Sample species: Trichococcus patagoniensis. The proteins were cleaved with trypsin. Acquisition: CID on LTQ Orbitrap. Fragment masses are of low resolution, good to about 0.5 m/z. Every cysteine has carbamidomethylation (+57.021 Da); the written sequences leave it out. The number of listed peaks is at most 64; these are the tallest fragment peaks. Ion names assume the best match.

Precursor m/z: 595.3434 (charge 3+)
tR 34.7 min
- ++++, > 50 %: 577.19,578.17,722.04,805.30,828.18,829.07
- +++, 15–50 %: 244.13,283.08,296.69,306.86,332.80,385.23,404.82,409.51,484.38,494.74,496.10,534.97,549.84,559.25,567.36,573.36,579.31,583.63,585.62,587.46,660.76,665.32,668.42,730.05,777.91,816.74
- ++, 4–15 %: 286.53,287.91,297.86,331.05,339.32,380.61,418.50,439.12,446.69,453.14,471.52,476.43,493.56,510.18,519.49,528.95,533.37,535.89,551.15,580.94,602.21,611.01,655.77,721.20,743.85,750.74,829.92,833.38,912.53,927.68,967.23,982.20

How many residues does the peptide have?
Residue count: 15.

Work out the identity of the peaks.
* 409.51 = b7^2+
* 484.38 = y8^2+
* 534.97 = y9^2+
* 602.21 = y5
* 777.91 = y13^2+
* 805.30 = b14^2+
* 828.18 = y14^2+

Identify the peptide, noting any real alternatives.
KTIIFITHDLNEALR
Estimated confidence: very strong
Not ruled out: none in contention

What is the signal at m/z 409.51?
The peak at m/z 409.51 belongs to b7^2+, i.e. the first 7 residues (KTIIFIT), charge 2+.